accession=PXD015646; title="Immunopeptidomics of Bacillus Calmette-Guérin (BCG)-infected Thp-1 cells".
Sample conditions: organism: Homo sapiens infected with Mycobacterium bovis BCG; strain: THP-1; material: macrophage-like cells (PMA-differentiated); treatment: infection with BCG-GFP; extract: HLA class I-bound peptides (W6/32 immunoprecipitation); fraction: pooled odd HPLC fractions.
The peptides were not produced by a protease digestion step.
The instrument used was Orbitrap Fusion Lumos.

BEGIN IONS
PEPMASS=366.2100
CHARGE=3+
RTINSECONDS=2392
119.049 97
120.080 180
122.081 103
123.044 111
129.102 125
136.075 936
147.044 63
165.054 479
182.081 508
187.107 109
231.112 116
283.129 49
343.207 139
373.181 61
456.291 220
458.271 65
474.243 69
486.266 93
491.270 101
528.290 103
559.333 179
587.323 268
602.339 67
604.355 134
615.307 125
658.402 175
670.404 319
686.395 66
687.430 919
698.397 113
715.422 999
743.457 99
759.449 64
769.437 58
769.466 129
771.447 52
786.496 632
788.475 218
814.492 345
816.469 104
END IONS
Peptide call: KPRYGLVTY
Certainty: 0.99
Mods: none
Formula: C52H81N13O13
Theoretical neutral mass: 1095.6077 Da
Precursor error: +0.4 ppm
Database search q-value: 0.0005
Protein: Complement factor B (CFB, P00751)
Precursor neutral mass: 1095.608 Da
Ion assignments: 715.42 = b6, 136.08 = immonium Y, 687.43 = a6, 786.50 = a7, 182.08 = y1, 814.49 = b7, 698.40 = b6-NH3, 528.29 = b4-NH3, 474.24 = int PRYG, 602.34 = b5, 686.40 = int PRYGLV, 458.27 = b8++, 283.13 = y2